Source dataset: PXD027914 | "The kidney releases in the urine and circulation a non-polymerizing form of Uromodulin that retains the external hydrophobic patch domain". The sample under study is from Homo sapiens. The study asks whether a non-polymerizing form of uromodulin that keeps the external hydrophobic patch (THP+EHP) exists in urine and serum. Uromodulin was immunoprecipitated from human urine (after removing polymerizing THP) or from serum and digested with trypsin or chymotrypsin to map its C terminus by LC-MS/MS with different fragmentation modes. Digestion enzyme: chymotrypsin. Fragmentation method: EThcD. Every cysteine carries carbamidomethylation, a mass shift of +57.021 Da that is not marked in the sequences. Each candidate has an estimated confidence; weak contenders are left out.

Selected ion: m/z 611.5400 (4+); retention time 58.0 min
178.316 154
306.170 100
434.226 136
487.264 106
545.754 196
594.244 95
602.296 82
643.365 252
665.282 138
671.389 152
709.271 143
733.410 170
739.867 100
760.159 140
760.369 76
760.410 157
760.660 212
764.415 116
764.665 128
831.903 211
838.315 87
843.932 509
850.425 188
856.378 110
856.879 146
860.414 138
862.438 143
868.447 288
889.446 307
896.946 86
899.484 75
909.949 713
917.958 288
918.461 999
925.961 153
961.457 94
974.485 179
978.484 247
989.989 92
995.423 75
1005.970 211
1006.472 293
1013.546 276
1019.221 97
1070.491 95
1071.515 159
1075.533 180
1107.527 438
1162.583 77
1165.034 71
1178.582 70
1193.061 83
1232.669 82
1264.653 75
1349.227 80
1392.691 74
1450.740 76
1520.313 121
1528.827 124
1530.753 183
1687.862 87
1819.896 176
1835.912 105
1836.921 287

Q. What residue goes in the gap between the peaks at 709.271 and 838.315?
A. Gap: 129.044 | Match: glutamate (E) | Residue mass: 129.043

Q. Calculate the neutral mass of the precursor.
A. 2442.131 Da, the result of (m/z minus 1.00728) times 4.

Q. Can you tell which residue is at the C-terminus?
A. Tyrosine, symbol Y.

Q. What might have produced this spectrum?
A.
- VTSETVVRVPM(ox)MSREDQYHY (90%)
- VTSETVVRVPMM(ox)SREDQYHY (5%)
Localization is not certain.

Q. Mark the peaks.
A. [(434.226, "c4"), (594.244, "z4"), (709.271, "z5"), (733.410, "c7"), (760.369, "c19+++"), (838.315, "z6"), (856.378, "z13++"), (856.879, "z13++ isotope"), (868.447, "c15++"), (925.961, "c16++"), (989.989, "c17++"), (995.423, "z7+H"), (1005.970, "z16++"), (1006.472, "z16++ isotope"), (1070.491, "z17++"), (1071.515, "c18++"), (1232.669, "c11"), (1450.740, "c13")]

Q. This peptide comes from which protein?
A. Plasma serine protease inhibitor (SERPINA5, P05154), residues 225 to 244.

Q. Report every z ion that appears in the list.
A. z4, z5, z6, z13, z16 and z17.